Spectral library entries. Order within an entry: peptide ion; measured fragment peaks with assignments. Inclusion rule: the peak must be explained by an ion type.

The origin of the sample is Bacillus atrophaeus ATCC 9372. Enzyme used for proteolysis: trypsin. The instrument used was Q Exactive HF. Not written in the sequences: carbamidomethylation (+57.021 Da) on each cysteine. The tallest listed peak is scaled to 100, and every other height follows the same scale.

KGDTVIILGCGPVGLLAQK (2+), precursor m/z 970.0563
147.113(16) [y1]
185.128(15) [LA internal]
257.159(13) [y2-18]
258.142(21) [y2-17]
275.170(21) [y2]
284.195(13) [ILG internal]
301.150(23) [b3]
346.208(34) [y3]
373.171(11) [GDTV internal]
459.292(27) [y4]
473.274(15) [a5]
483.252(23) [b5-18]
501.266(35) [b5]
586.353(20) [a6]
596.339(18) [b6-18]
614.350(65) [b6]
629.398(33) [y6]
699.434(14) [a7]
709.416(11) [b7-18]
727.435(63) [b7]
840.521(57) [b8]
882.540(30) [y9]
1042.563(18) [y10]
1057.557(11) [b10]
1099.590(100) [y11]
1212.674(72) [y12]
1310.715(15) [b13]
1325.761(52) [y13]
1438.840(40) [y14]
Confidence: near certain, 99%